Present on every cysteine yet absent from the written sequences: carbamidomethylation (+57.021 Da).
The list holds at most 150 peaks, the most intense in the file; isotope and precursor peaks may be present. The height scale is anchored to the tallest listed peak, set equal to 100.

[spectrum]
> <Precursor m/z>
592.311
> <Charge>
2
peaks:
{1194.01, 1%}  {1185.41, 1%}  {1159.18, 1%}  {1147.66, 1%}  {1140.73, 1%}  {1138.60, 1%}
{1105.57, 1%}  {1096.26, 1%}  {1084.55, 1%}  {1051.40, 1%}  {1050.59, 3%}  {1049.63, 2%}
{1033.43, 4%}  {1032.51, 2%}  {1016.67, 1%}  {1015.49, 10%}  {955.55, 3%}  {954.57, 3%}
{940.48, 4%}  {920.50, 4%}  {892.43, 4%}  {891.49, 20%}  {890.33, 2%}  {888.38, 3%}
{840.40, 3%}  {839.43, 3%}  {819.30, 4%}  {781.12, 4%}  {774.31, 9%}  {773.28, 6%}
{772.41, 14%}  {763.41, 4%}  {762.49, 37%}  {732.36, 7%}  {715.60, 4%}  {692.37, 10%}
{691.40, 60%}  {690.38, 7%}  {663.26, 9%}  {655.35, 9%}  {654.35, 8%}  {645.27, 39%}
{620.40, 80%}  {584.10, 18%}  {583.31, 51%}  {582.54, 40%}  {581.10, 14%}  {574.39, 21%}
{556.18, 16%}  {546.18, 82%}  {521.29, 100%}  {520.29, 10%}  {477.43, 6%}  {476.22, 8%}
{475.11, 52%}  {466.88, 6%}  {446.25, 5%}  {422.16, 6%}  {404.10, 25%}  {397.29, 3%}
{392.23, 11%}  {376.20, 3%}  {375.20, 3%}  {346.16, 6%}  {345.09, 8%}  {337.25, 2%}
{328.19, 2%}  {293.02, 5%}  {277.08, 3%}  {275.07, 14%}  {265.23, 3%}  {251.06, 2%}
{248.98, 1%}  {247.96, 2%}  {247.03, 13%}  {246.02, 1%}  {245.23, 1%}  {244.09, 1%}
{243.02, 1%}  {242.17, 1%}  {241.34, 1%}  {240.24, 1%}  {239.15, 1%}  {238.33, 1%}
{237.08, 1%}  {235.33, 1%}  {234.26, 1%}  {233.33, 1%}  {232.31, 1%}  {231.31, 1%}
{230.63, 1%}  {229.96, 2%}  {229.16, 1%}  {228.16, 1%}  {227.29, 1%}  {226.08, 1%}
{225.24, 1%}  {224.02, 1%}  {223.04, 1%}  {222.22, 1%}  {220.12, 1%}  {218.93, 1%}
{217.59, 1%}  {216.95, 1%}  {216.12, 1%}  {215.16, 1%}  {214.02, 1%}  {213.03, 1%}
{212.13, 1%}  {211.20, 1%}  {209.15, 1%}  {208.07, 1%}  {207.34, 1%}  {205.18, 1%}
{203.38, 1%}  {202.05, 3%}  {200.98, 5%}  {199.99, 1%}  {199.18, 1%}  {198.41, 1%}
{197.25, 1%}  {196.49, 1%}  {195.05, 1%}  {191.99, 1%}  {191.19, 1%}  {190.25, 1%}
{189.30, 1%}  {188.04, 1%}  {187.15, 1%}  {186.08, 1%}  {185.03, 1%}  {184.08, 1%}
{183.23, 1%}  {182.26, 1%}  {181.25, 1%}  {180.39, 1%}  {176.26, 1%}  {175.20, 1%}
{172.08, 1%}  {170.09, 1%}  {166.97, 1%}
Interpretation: EYEAAVEQLK[Label:2H(4)]
Chance of being right: 0.99
Mods: a SILAC label on K10; Calculated monoisotopic mass: 1182.6070 Da; Share of listed intensity explained: 67%; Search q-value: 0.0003; Precursor neutral mass: 1182.607 Da; Residues the ladder does not order: E1-Y2
Peaks accounted for: 392.23 (y3+), 521.29 (y4+), 620.40 (y5+), 691.40 (y6+), 762.49 (y7+), 891.49 (y8+), 446.25 (y8++), 293.02 (b2+), 422.16 (b3+), 663.26 (b6+), 920.50 (b8+), 1033.43 (b9+), 375.20 (y3-NH3+), 275.07 (b2-H2O+), 404.10 (b3-H2O+), 475.11 (b4-H2O+), 546.18 (b5-H2O+), 645.27 (b6-H2O+), 774.31 (b7-H2O+), 1015.49 (b9-H2O+), 265.23 (a2+), 583.31 (prec-H2O++), 476.22 (b4-H2O+ isotope), 692.37 (y6+ isotope), 763.41 (y7+ isotope), 1016.67 (b9-H2O+ isotope)

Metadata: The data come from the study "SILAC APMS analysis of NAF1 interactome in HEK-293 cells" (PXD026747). Biological source: Homo sapiens. Affinity purification of GFP-tagged H/ACA RNP proteins (NAF1, NHP2, GAR1) from inducible HEK293 cells with SILAC labelling against control cells without the tagged protein. The aim is to map the interactome and the assembly intermediates of box H/ACA RNPs. Experimental condition: strain: Flp-In T-REx 293; material: cells; time: 3 h induction. The peptides come from proteins digested with trypsin. Data were collected on LTQ Orbitrap Elite. MS2 resolution: low (0.5 m/z tolerance).